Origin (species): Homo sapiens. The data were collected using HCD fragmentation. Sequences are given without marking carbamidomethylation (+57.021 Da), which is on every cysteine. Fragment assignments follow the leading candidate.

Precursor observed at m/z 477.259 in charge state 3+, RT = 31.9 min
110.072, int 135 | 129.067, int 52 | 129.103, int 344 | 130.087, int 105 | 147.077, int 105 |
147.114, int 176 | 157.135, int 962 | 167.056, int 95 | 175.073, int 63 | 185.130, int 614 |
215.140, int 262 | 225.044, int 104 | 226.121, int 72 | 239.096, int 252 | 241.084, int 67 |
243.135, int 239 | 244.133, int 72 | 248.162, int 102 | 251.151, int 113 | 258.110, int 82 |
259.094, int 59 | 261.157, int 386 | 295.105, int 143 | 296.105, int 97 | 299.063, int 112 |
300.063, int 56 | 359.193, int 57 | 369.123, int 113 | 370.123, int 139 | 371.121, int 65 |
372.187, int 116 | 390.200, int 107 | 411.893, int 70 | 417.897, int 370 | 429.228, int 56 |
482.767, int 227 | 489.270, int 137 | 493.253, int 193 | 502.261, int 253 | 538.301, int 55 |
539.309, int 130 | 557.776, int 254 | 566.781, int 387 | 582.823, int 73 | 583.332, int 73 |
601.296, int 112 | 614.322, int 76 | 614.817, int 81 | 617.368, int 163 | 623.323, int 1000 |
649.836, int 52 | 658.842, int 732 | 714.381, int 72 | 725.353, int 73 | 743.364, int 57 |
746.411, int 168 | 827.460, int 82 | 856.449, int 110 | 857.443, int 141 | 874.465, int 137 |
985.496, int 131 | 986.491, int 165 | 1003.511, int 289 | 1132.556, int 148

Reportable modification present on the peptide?
No, nothing to report.

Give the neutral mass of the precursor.
1428.755 Da, found by subtracting 1.00728 from the m/z and multiplying the difference by 3.

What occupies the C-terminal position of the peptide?
Lysine, i.e. K.

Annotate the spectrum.
y1 +K	147.11
y2 +N	261.16
y3 +E	390.20
y4 +V	489.27
y5 +K	617.37
y6 +E	746.41
y7 +Q	874.47
y8 +E	1003.51
y8^2	502.26
y9 +E	1132.56
y9^2	566.78
y10^2 +L	623.32
y11^2 +A	658.84
b2 +LA	185.13
y1-H2O	129.10
y1-NH3	130.09
y2-NH3	244.13
y3-H2O	372.19
y7-NH3	857.44
y7-NH3^2	429.23
y8-H2O	985.50
y8-NH3	986.49
y8-H2O^2	493.25
y9-H2O^2	557.78
y10-H2O^2	614.32
y11-H2O^2	649.84
a2	157.14
int. LE-CO	215.14
int. EE-H2O	241.08
int. LE	243.14
int. EQ	258.11
int. EE	259.09

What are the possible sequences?
LALEEQEKVENK 0.99